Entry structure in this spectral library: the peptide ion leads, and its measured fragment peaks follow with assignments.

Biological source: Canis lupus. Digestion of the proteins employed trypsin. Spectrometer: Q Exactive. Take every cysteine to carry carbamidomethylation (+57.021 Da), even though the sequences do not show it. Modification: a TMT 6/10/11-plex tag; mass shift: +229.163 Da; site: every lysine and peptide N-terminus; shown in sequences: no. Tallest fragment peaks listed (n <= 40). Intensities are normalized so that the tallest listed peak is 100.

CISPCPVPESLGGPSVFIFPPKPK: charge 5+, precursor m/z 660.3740
115.087	21	?
120.081	38	imm(F)
167.082	7	?
169.134	43	?
199.108	11	internal-PE-CO
227.103	18	internal-PE
230.096	9	internal-PC-CO
230.171	13	intact tag
233.165	8	internal-FI-CO
238.149	5	?
258.091	7	internal-PC
261.160	6	internal-FI
286.657	8	?
295.663	8	?
296.125	7	internal-PES-H2O
314.135	16	internal-PES
342.236	11	y5+++
352.702	7	?
376.276	7	y1
378.699	5	?
390.202	6	b1
427.222	5	internal-PESL
464.324	24	y4++
473.329	19	y2
503.285	10	b2
512.349	9	?
512.850	100	y5++
572.306	9	b3-H2O
586.384	37	y6++
590.317	39	b3
642.926	7	y7++
716.461	15	y8++
752.446	9	y17+++
756.392	14	?
819.405	11	a5
847.402	47	b5
927.640	8	y4
1024.694	21	y5
1043.523	14	b7
1171.765	5	y6
Confidence: 99%